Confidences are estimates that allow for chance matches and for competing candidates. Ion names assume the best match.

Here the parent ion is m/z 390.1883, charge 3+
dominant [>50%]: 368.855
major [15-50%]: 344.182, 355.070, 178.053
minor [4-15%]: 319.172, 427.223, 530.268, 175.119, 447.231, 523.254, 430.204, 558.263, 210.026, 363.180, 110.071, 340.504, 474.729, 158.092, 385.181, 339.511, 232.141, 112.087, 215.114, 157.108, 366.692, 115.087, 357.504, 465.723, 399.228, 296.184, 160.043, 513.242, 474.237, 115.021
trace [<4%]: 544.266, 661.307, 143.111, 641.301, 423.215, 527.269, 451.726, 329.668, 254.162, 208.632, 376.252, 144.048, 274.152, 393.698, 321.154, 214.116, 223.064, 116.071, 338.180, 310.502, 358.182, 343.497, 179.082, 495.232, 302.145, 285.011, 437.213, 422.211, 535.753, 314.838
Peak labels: imm(R-NH3) 112.09; b2++ 157.11; y1-NH3 158.09; y1 175.12; b3-NH3++ 214.12; y2-NH3 215.11; y2 232.14; b2-NH3 296.18; y3-NH3 302.15; y3 319.17; parent-CH4SO+++ 368.86; b3-NH3 427.22; y4-NH3 430.20; y4 447.23; y5-CH4SO 530.27; b4-NH3 558.26; y6-CH4SO 661.31
Shortlist:
  RRMMM(ox)QSGR (leaning, 80%)
  RRMM(ox)MQSGR (doubtful, 15%)
The site of the modification is ambiguous.
Measured neutral mass: 1167.543 Da

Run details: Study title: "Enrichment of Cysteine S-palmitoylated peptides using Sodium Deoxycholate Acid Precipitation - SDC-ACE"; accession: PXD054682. Species listed for the study: Acyrthosiphon pisum and Mus musculus. Conditions of this sample: material: tissue membrane protein fraction (pooled TMT mix of six tissues); tmt channels: kidney, heart, brain, liver, brown adipose tissue, white adipose tissue (2 replicates each), tissue mixture; extract: SDC-ACE enriched de-palmitoylated peptides; method: TMTpro labelling, high pH RP fractionation, Orbitrap Exploris 480, HCD; fraction: high pH fraction 05. Proteins were digested with trypsin. Fragmentation: HCD.